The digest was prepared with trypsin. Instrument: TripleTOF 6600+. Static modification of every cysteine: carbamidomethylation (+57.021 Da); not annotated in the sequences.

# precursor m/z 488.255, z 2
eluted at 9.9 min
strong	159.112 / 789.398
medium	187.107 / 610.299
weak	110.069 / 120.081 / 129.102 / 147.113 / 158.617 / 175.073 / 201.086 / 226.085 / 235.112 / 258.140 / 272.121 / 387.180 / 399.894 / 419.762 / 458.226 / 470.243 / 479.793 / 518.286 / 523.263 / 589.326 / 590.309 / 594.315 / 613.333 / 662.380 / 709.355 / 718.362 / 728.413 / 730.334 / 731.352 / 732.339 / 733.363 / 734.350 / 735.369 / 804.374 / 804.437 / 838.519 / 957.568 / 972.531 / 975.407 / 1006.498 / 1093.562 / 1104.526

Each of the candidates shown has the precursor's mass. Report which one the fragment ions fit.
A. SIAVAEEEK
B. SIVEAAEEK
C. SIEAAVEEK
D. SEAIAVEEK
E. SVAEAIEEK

Answer E: SVAEAIEEK. Per candidate, the matched b and y ions number 1 for A, 1 for B, 1 for C, 1 for D and 9 for E.

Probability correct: 95%
Assignments: y(1)-H2O+ = 129.102, y(1)+ = 147.113, a(2)+ = 159.112, b(2)+ = 187.107, int. AE = 201.086, b(3)+ = 258.140, b(4)+ = 387.180, b(5)+ = 458.226, y(4)+ = 518.286, y(5)+ = 589.326, y(6)+ = 718.362, y(7)+ = 789.398